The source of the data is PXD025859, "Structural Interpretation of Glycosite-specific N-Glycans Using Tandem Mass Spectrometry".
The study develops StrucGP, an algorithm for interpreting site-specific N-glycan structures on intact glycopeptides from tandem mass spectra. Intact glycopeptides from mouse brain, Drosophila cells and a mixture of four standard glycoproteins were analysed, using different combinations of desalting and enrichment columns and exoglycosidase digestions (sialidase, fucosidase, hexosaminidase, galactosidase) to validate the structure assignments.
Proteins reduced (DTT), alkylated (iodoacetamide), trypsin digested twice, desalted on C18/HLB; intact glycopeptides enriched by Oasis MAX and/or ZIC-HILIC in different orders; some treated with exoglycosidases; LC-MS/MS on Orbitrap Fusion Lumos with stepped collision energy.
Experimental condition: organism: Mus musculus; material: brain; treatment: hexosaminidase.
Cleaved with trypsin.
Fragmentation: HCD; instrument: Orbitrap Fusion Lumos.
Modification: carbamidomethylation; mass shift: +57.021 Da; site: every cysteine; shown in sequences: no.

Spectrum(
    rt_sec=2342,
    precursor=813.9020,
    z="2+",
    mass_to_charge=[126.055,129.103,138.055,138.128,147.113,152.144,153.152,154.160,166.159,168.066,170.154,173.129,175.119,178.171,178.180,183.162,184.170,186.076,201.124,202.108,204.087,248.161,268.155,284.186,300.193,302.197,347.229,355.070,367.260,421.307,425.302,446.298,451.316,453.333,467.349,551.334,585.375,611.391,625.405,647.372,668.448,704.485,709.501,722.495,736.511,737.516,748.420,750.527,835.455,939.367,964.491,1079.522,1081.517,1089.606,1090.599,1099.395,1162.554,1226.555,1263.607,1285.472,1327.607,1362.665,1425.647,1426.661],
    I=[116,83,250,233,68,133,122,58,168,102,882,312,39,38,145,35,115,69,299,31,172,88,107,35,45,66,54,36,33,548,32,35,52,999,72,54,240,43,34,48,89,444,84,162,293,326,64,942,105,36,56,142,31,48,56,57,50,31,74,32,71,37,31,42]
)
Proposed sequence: TVVTM(ox)DESTSNVVTK
Reliability: almost certain
Modified residues: oxidation on M5
Molecular formula: C66H115N17O28S
Precursor error: +4.7 ppm
Intensity explained: 17%
Bonds covered: 12 of 14
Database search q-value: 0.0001
Protein's organism: Mus musculus
Residues whose order the peaks leave open: T1-V2, S10-N11
Fragment annotation:
129.103	y1-H2O+
147.113	y1+
173.129	a2+
201.124	b2+
248.161	y2+
300.193	b3+
347.229	y3+
446.298	y4+
647.372	y6+
748.420	y7+
835.455	y8+
964.491	y9+
1079.522	y10+
1162.554	y11-CH4SO+
1226.555	y11+
1263.607	y12-CH4SO+
1327.607	y12+